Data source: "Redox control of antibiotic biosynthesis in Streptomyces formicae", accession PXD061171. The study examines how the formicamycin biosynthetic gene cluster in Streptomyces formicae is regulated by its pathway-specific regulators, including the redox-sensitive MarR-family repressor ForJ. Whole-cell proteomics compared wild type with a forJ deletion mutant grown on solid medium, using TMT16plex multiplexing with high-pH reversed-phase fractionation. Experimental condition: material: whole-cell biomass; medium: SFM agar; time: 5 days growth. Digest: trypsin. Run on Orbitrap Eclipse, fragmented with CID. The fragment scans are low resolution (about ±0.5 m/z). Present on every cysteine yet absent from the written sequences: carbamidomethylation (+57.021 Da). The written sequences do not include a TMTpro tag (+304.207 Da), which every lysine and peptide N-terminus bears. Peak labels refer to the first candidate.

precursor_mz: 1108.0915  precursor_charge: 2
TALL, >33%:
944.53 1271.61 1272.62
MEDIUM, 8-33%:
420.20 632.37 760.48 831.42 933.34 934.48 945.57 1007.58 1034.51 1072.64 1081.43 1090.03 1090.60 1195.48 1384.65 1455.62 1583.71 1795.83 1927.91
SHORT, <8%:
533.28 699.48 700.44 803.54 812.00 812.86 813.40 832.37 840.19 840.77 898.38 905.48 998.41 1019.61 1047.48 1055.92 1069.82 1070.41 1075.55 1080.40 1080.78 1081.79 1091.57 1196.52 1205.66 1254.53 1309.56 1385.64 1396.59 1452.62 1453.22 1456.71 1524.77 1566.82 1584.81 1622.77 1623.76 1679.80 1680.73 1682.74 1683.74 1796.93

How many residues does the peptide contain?
It has 16 residues.

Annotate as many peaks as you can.
420.20 b1 | 533.28 b2 | 632.37 b3 | 760.48 b4 | 803.54 a5 | 813.40 b5-18 | 831.42 b5 | 832.37 b5+i | 898.38 y7 | 944.53 b6 | 945.57 b6+i | 1254.53 y10-17 | 1271.61 y10 | 1272.62 y10+i | 1384.65 y11 | 1385.64 y11+i | 1455.62 y12 | 1456.71 y12+i | 1566.82 y13-17 | 1583.71 y13 | 1584.81 y13+i | 1682.74 y14 | 1683.74 y14+i | 1795.83 y15 | 1796.93 y15+i | 1927.91 b14

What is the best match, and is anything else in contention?
DLVQAIPYLNSYMDIR [almost certain]